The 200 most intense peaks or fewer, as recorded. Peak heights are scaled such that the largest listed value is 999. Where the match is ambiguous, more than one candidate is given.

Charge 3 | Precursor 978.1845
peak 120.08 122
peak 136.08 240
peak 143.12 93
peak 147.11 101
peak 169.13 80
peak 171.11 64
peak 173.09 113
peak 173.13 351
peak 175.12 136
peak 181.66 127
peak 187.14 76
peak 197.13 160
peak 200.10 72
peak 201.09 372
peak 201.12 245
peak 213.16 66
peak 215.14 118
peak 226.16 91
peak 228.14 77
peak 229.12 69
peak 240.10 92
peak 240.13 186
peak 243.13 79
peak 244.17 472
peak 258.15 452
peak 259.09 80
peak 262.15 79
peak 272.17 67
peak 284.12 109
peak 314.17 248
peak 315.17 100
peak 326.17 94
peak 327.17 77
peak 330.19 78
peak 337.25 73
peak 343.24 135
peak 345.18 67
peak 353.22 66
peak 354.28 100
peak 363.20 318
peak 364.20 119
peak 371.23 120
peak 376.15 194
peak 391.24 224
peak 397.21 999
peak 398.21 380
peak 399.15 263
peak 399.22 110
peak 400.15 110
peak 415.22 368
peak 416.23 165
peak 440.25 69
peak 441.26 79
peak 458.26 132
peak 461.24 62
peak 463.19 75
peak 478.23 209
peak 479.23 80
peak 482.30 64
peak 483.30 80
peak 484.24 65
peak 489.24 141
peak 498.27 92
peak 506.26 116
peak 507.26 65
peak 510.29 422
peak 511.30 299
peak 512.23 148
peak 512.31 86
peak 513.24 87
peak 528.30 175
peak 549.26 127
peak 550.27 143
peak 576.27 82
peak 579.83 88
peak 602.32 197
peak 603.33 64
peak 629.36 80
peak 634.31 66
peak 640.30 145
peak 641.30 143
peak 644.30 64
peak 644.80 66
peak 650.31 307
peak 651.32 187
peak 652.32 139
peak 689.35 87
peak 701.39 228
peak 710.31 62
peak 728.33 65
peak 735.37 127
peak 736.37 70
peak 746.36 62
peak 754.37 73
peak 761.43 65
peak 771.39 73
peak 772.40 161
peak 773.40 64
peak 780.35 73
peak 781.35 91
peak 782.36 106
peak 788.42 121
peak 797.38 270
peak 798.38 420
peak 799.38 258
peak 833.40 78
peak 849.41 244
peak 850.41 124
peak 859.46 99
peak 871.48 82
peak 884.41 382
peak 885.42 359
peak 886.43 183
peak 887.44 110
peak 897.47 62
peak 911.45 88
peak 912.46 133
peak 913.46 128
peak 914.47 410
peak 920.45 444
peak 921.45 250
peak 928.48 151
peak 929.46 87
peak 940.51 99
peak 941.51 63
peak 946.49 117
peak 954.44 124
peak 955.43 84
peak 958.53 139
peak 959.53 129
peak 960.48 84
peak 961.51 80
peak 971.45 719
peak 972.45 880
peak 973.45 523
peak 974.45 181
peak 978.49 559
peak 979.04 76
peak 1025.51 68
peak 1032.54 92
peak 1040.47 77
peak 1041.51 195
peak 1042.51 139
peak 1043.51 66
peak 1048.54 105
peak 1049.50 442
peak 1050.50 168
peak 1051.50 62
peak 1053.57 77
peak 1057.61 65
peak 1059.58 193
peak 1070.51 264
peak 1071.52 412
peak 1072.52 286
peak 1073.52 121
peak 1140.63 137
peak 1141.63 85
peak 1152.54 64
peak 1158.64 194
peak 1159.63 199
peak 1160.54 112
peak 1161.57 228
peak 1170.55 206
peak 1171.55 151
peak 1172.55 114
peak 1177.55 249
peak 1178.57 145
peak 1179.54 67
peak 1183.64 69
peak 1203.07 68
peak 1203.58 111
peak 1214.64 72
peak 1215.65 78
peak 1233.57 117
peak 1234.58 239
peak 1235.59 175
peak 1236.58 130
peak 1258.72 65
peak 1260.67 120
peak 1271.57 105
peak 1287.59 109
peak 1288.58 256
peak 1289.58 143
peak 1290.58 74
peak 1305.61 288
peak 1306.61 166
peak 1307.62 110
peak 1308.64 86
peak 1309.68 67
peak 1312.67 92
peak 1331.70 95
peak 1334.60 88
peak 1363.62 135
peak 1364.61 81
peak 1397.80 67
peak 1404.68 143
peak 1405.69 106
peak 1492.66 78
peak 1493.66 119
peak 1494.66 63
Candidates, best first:
  SLGLSPYDILVVASLVQQEANTQDFPK (0.99)
Molecular formula: C132H210N32O43
Precursor error: +3.0 ppm
Explained intensity: 28%
Bond coverage: 20 of 26
Protein match: Endolytic murein transglycosylase (mltG, I6XEK6)
Organism: Mycobacterium tuberculosis
Residues the ladder does not order: S1-L2, P6-D8, V12-L15
Peak annotations: 147.11: y1, 244.17: y2, 391.24: y3, 506.26: y4, 634.31: y5, 735.37: y6, 849.41: y7, 920.45: y8, 1049.50: y9, 1177.55: y10, 1305.61: y11, 1404.68: y12, 201.12: b2, 258.15: b3, 371.23: b4, 458.26: b5, 833.40: b8, 946.49: b9, 1059.58: b10, 1158.64: b11, 226.16: y2-H2O, 489.24: y4-NH3, 1287.59: y11-H2O, 1288.58: y11-NH3, 644.30: y11-H2O^2+, 644.80: y11-NH3^2+, 240.13: b3-H2O, 353.22: b4-H2O, 440.25: b5-H2O, 928.48: b9-H2O, 1140.63: b11-H2O, 173.13: a2, 343.24: a4, 376.15: internal-PYD, 461.24: internal-LSPY, 463.19: internal-SPYD, 602.32: internal-PYDIL, 701.39: internal-PYDILV, 120.08: F immonium, 136.08: Y immonium, 507.26: y4 13C, 736.37: y6 13C, 850.41: y7 13C, 921.45: y8 13C, 1050.50: y9 13C, 1051.50: y9 13C2, 1141.63: b11-H2O 13C, 1178.57: y10 13C, 1289.58: y11-NH3 13C, 1290.58: y11-NH3 13C2, 1306.61: y11 13C, 1307.62: y11 13C2, 1405.69: y12 13C
Likely co-fragmented peptide: AELTIPADDIQSAIEEYVSSFTADTSR, charge 3, m/z 977.14; its peaks: 175.12: y1, 201.09: b2, 262.15: y2, 314.17: b3, 363.20: y3, 415.22: b4, 478.23: y4, 528.30: b5, 549.26: y5, 650.31: y6, 797.38: y7, 884.41: y8, 971.45: y9, 1070.51: y10, 1233.57: y11

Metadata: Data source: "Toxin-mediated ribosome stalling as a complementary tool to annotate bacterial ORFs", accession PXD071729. Taxon: Mycobacterium tuberculosis H37Rv. The digestion used trypsin. Run on Orbitrap Eclipse.